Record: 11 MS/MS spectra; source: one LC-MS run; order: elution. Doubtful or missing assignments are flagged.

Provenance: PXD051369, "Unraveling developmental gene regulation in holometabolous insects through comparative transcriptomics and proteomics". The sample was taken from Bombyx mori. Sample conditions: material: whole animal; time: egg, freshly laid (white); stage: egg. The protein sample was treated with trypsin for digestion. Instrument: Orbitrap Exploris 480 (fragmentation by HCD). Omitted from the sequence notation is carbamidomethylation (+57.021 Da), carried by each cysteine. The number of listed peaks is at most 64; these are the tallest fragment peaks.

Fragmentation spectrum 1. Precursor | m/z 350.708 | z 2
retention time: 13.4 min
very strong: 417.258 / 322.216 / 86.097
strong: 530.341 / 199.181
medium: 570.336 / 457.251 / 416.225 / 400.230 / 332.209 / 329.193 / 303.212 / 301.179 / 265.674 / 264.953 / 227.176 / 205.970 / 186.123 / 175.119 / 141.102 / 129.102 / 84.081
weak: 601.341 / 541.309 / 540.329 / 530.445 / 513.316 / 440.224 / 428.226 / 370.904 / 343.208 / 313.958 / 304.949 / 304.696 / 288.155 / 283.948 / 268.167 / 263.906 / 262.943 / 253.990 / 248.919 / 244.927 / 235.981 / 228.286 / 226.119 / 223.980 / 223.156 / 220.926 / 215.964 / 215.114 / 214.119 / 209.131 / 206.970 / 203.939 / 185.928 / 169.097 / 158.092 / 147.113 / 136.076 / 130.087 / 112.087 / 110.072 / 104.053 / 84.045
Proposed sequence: no confident match
Measured neutral mass: 699.401 Da

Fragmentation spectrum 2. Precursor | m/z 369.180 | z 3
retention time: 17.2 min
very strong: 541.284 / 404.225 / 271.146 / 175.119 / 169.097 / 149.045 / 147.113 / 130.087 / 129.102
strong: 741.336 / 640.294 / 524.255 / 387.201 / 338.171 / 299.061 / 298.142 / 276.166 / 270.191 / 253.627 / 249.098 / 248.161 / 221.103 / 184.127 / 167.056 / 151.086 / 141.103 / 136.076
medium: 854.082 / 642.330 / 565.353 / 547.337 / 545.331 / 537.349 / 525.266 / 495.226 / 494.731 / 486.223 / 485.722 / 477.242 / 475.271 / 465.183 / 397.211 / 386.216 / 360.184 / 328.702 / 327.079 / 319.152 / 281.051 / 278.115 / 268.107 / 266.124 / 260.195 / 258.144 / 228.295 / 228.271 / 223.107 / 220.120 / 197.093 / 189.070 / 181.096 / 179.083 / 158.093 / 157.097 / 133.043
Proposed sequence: no peptide assigned
Measured neutral mass: 1104.518 Da

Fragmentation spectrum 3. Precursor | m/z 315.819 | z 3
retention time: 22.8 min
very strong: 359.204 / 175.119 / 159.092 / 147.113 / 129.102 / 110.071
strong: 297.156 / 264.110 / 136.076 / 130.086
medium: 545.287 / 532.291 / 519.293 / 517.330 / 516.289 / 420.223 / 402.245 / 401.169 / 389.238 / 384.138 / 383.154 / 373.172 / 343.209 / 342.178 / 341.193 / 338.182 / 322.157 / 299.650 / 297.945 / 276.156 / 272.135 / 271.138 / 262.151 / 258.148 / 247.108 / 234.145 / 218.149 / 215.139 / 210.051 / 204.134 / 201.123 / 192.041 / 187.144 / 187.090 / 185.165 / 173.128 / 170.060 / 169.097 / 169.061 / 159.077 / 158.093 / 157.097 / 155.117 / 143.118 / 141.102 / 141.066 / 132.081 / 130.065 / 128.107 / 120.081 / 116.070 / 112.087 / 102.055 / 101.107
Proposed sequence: none found
Measured neutral mass: 944.435 Da

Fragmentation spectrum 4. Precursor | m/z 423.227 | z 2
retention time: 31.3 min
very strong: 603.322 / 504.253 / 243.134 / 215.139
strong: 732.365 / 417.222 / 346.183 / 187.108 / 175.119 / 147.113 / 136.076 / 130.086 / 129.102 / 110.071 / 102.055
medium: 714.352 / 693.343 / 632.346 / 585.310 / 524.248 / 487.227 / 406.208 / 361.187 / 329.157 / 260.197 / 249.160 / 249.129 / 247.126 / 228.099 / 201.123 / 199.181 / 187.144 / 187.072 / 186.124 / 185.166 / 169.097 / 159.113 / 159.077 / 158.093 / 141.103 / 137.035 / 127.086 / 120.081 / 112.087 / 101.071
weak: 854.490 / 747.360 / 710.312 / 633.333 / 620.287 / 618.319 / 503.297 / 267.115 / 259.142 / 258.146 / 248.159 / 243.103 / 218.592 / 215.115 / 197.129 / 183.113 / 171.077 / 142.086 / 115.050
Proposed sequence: IEVSAGGGR, almost certain, 99%
Monoisotopic mass: 844.4403 Da | Measured neutral mass: 844.439 Da | Stretches of unproven order: none
Ions assigned: 175.119: y1 | 346.183: y4 | 417.222: y5 | 504.253: y6 | 603.322: y7 | 732.365: y8 | 243.134: b2 | 158.093: y1-17 | 215.115: y2-17 | 329.157: y4-17 | 487.227: y6-17 | 585.310: y7-18 | 714.352: y8-18 | 215.139: a2 | 115.050: int GG | 159.077: int SA | 159.113: int VS-28 | 169.097: int VS-18 | 187.108: int VS | 258.146: int VSA | 102.055: imm(E) | 112.087: imm(R-17)

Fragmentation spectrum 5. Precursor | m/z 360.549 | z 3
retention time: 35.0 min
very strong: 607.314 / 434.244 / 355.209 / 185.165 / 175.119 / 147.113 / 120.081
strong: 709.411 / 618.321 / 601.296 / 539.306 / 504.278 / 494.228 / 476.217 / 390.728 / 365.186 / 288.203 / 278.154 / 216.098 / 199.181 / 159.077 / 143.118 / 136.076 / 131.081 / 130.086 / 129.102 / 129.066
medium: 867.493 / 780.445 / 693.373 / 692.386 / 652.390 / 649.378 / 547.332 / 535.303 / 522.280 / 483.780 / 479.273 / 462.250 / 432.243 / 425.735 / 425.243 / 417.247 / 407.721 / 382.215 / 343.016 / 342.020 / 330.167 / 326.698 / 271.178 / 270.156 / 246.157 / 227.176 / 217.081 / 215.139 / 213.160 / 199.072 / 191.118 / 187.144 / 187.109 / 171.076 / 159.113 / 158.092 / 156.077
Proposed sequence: LVGVTAQHVR, about even, 40%; or something unlisted, about even, 60%
Measured neutral mass: 1078.625 Da
Ions assigned: 175.119: y1 | 539.306: y4 | 270.156: y4^2 | 434.244: y8^2 | 483.780: y9^2 | 213.160: b2 | 158.092: y1-17 | 522.280: y4-17 | 693.373: y6-18 | 425.243: y8-18^2 | 425.735: y8-17^2 | 185.165: a2

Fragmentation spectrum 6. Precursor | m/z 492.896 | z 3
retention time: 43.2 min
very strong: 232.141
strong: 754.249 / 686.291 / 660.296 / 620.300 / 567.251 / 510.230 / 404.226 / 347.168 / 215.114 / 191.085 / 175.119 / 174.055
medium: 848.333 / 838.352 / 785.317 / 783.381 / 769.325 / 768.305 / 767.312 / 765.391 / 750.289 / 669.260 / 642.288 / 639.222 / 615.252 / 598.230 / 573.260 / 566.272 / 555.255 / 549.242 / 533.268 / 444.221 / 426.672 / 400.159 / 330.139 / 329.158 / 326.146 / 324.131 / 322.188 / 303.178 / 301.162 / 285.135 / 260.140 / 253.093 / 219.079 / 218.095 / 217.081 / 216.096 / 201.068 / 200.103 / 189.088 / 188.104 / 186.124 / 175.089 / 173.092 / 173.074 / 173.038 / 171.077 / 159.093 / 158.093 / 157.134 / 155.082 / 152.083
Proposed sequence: none found
Measured neutral mass: 1475.666 Da

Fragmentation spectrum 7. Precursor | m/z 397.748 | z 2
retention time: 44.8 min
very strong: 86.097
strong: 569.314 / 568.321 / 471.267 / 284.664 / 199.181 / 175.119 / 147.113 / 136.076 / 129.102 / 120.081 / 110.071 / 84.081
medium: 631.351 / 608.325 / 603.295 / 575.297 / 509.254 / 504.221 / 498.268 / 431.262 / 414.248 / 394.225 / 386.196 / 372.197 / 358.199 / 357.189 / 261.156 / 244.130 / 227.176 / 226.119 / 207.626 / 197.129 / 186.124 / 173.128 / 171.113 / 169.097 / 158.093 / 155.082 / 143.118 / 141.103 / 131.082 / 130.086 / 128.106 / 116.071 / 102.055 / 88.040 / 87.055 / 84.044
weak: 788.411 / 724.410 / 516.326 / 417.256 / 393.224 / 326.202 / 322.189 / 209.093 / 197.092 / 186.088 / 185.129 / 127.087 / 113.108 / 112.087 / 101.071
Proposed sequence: ILPGPAAR, about even, 55%; or something unlisted, about even, 45%
Measured neutral mass: 793.481 Da
Ions assigned: 175.119: y1 | 414.248: y4 | 207.626: y4^2 | 471.267: y5 | 568.321: y6 | 284.664: y6^2 | 227.176: b2 | 158.093: y1-17 | 199.181: a2 | 226.119: int GPA | 86.097: imm(L/I) | 112.087: imm(R-17)

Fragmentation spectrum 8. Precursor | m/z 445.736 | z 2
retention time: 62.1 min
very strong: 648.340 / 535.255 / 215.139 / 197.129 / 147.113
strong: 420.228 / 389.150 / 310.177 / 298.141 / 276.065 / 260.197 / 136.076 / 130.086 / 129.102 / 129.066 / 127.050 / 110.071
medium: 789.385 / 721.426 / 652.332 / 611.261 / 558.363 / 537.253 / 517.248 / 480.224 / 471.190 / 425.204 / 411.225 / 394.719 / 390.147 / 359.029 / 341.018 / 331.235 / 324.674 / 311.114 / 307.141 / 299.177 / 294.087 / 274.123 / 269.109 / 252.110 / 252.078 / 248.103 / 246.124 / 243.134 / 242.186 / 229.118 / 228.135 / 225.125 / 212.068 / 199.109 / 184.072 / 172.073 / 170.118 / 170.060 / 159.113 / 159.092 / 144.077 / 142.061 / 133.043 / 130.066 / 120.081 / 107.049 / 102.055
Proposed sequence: EIIDCLK, highly likely, 90%
Monoisotopic mass: 889.4579 Da | Protein: Carboxylic ester hydrolase (Bmcce-7, E1CGA6) | Position in protein: 262-268 | Species: Bombyx mori | Measured neutral mass: 889.457 Da | Stretches of unproven order: E1-I2
Ions assigned: 147.113: y1 | 260.197: y2 | 420.228: y3 | 535.255: y4 | 648.340: y5 | 324.674: y5^2 | 243.134: b2 | 129.102: y1-18 | 130.086: y1-17 | 242.186: y2-18 | 517.248: y4-18 | 225.125: b2-18 | 102.055: a1 | 215.139: a2 | 229.118: int ID | 274.123: int CL | 276.065: int DC | 389.150: int IDC | 133.043: imm(C(cam))

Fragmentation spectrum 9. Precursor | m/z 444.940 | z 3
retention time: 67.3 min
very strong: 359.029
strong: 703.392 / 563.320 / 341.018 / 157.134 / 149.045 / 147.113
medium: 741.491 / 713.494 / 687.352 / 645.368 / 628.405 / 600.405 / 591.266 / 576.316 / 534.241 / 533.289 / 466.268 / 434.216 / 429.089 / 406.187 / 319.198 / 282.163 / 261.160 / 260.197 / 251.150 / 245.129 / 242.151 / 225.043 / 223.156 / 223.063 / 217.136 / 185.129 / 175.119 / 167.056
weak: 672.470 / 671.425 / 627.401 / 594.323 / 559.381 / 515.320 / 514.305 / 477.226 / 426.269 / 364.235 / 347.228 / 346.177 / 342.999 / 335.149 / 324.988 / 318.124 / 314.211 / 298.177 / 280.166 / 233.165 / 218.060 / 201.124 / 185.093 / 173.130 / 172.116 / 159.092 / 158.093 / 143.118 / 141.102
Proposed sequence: KKPFLGVPFTAK, more likely than not, 70%; or something unlisted, less likely, 30%
Measured neutral mass: 1331.798 Da
Ions assigned: 147.113: y1 | 319.198: y3 | 466.268: y4 | 563.320: y5 | 282.163: y5^2 | 671.425: b6 | 201.124: y2-17 | 645.368: y6-17

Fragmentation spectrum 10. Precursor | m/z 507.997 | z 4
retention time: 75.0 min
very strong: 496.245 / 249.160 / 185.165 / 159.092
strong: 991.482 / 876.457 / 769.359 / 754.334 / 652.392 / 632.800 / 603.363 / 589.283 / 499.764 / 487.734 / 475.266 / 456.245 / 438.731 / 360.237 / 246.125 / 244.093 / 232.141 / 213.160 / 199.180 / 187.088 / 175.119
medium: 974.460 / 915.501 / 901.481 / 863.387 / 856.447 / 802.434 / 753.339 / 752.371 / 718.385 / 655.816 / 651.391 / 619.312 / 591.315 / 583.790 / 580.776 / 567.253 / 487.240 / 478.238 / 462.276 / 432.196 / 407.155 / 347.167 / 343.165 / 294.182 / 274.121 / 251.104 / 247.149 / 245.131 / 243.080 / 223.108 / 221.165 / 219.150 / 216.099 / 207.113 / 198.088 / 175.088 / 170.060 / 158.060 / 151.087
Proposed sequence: LVQDYFSWNGTDKDGRK, highly likely, 90%
Monoisotopic mass: 2027.9701 Da | Measured neutral mass: 2027.959 Da | Stretches of unproven order: L1-V2, Q3-D4, F6-N9, G10-T11, G15-K17
Ions assigned: 360.237: y3 | 475.266: y4 | 159.092: y4^3 | 603.363: y5 | 718.385: y6 | 876.457: y8 | 438.731: y8^2 | 213.160: b2 | 456.245: b4 | 619.312: b5 | 487.240: y9-17^2 | 769.359: b13-17^2 | 185.165: a2 | 591.315: a5 | 343.165: int VQD | 407.155: int QDY

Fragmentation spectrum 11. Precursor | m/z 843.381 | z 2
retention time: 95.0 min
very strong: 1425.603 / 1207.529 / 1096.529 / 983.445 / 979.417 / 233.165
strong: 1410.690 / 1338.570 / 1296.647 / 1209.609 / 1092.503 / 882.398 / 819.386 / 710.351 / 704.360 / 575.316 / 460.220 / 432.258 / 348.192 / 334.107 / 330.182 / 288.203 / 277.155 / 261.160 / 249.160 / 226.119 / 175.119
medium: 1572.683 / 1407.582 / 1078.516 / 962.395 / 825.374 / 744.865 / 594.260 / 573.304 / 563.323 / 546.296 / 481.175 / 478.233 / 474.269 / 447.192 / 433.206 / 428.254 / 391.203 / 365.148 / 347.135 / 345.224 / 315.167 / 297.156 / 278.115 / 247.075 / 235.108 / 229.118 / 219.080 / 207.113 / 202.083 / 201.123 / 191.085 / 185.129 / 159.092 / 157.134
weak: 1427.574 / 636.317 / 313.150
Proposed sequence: no reliable match
Measured neutral mass: 1684.747 Da
Part of the spectrum fits: LYNSILTGDYDSAVR (2+, m/z 843.92): 175.119: y1 | 277.155: b2 | 345.224: y3 | 432.258: y4 | 478.233: b4 | 710.351: y6 | 825.374: y7 | 882.398: y8 | 983.445: y9 | 1096.529: y10 | 1209.609: y11 | 1296.647: y12 | 1410.690: y13